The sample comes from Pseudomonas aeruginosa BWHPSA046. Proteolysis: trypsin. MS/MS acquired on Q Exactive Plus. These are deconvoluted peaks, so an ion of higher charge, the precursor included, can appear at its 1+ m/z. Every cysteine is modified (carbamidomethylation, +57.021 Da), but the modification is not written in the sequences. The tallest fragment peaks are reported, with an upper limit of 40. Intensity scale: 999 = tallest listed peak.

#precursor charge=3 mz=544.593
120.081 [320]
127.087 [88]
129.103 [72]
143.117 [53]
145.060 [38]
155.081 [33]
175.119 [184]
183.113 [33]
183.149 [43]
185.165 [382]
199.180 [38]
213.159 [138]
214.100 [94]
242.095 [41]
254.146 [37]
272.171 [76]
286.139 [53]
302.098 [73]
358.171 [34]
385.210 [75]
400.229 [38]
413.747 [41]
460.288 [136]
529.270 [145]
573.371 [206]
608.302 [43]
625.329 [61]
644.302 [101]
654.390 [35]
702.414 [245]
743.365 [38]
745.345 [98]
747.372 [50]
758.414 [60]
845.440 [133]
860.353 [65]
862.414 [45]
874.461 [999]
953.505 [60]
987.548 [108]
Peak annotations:
y(1)+ 175.119
y(2)+ 272.171
y(3)+ 400.229
y(4)+ 529.270
y(5)+ 644.302
y(6)+ 745.345
b(3)+ 358.171
b(6)+ 625.329
b(6)-NH3+ 608.302
immonium F 120.081
Plausible peptides:
  K(carb)GEPLGFDTDEQPR - 60%
  (carb)-KGEPLGFDTDEQPR - 25%
Positional isomers that this scan does not fully resolve.
Protein: Acetyl-CoA acetyltransferase (atoB, Q9I2A8) | Residues: 208-221